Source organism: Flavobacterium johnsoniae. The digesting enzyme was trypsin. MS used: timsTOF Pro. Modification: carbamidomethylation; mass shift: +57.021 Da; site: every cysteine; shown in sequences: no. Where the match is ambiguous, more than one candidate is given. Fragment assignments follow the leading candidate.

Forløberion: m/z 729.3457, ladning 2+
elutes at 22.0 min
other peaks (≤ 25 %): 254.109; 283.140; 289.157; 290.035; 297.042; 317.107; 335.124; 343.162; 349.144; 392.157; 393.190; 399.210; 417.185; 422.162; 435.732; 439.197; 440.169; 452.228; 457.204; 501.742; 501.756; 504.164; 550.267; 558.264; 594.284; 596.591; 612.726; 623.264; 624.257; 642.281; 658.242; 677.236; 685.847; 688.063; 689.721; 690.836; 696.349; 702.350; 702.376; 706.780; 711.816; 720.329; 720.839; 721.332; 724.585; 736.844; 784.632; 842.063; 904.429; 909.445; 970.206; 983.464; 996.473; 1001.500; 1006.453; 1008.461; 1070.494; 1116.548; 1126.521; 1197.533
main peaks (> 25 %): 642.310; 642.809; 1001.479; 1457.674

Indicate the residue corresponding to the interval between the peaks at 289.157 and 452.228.
Observed 163.071, residue mass 163.063, matched to tyrosine (Y).

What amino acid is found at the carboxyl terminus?
That is arginine (R).

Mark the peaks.
289.157 is y3 +GGR, 452.228 is y4 +Y, 702.376 is y6 +LH, 904.429 is y8 +SD, 1001.479 is y9 +P, 558.264 is y10++ +N, 642.310 is y12++ +PA, 343.162 is b4, 457.204 is b5 +N, 1006.453 is b10, 642.281 is b13++ +YGG, 983.464 is y9-H2O, 254.109 is b3-H2O, 439.197 is b5-H2O, 624.257 is b7-NH3, 720.329 is precursor-H2O++, 720.839 is precursor-NH3++, 1457.674 is precursor, 283.140 is PAN internal, 642.809 is y12++ iso1

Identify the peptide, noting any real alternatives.
* SSPANPSDLHYGGR | very high, 99%

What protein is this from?
Glucose dehydrogenase (BKM63_15690, A0A1J7BQZ8), residues 176 to 189 (not unique: other genes encoding it, 1).

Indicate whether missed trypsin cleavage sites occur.
Missed sites: 0.

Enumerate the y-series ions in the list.
y3, y4, y6, y8, y9, y10 and y12.

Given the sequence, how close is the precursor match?
Expected m/z 729.3420; deviation +5.0 ppm.